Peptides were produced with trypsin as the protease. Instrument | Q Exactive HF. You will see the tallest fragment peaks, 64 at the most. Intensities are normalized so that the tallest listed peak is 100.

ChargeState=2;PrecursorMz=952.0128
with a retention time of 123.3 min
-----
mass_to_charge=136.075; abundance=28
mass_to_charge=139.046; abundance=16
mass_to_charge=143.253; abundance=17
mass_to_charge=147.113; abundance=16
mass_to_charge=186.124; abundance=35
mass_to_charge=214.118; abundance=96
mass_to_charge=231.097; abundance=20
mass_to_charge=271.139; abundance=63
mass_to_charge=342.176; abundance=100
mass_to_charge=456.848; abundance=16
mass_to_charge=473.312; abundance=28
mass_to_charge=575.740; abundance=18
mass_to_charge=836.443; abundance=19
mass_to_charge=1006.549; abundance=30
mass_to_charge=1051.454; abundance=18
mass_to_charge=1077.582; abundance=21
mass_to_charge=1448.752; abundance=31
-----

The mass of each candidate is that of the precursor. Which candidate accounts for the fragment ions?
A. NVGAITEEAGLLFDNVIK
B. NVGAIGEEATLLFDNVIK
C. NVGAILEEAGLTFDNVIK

Option C.

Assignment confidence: 0.99
Labelled peaks: 147.113: y1; 186.124: a2; 214.118: b2; 271.139: b3; 342.176: b4; 473.312: y4; 836.443: y7; 1006.549: y9; 1077.582: y10; 1448.752: y13